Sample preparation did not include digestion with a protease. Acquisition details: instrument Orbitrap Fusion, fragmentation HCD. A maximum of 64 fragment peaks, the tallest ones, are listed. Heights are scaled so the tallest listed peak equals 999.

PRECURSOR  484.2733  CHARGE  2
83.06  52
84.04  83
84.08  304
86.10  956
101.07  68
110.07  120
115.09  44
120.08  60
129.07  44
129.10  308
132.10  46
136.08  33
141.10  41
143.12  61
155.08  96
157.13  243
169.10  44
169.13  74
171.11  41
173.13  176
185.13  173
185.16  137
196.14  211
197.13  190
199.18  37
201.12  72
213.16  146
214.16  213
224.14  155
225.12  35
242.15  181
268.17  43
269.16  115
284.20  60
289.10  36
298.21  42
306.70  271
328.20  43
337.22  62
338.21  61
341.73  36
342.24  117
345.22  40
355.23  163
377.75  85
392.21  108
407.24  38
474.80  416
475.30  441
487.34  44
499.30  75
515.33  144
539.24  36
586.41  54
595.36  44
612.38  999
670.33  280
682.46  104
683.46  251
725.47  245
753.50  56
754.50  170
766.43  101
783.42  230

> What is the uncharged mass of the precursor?
Evaluating 2 × (m/z − 1.00728) gives 966.532 Da.

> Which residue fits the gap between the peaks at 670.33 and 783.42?
A gap of 113.09 fits leucine or isoleucine (L/I), residue mass 113.08.

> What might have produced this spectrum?
1. ALIGQCIHI (98%)

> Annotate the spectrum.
{"84.04": "Imm-Q-NH3", "86.10": "Imm-L/I", "101.07": "Imm-Q", "110.07": "Imm-H", "132.10": "y1", "157.13": "a2", "185.13": "b2", "269.16": "y2", "284.20": "internal LIG", "289.10": "internal GQC", "298.21": "b3", "337.22": "b4-H2O", "355.23": "b4", "392.21": "y7 2+", "670.33": "y6", "783.42": "y7"}

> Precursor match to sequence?
By calculation the m/z is 484.2733, which means an error of 0.0 ppm.

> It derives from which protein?
Retrotransposon-derived protein PEG10 (PEG10, Q86TG7), residues 229 to 237.

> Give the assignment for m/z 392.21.
m/z 392.21 is assigned as y7 2+, that is, the last 7 residues (IGQCIHI), charge 2+.